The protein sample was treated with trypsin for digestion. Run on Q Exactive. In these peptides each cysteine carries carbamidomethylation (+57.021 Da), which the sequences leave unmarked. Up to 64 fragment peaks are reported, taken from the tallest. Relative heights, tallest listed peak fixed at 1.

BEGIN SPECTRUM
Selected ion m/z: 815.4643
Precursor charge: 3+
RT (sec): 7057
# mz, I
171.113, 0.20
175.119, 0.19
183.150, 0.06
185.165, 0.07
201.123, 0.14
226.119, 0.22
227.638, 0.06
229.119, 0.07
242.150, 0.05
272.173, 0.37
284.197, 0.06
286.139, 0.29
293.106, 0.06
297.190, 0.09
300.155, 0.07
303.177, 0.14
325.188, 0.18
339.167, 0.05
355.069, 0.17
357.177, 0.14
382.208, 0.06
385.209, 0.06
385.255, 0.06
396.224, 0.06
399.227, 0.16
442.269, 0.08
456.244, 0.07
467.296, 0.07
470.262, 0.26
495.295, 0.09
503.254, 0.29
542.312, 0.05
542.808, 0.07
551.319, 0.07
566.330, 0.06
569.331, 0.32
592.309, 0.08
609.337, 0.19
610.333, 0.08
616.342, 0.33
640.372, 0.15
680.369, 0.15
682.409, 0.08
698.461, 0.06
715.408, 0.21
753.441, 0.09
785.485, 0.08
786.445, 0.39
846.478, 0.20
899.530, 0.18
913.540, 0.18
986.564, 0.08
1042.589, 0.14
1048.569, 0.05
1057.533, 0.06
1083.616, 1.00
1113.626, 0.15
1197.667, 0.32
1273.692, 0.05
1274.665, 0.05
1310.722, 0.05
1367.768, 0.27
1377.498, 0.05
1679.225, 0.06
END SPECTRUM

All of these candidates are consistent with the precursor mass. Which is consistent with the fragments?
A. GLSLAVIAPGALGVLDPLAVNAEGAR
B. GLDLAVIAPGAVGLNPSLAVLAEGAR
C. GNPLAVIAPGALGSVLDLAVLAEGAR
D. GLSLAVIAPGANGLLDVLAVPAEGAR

Answer: B (GLDLAVIAPGAVGLNPSLAVLAEGAR). Matched ions (b and y): 5 for A, 19 for B, 8 for C and 5 for D.

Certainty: 0.99
Fragment assignments: b2 = 171.113, y1 = 175.119, int. SL = 201.123, int. APG = 226.119, int. LD = 229.119, int. LAV = 284.197, b3 = 286.139, int. DLA = 300.155, y3 = 303.177, int. LNP = 325.188, int. GLNP = 382.208, y8-NH3^2+ = 385.209, b4 = 399.227, a5 = 442.269, b5 = 470.262, int. PGAVGL = 495.295, y5 = 503.254, y11^2+ = 542.312, b6-H2O = 551.319, b6 = 569.331, y6 = 616.342, b7 = 682.409, y7 = 715.408, y8 = 786.445, y18^2+ = 846.478, y9 = 899.530, y10 = 986.564, y11 = 1083.616, y12 = 1197.667, y14 = 1367.768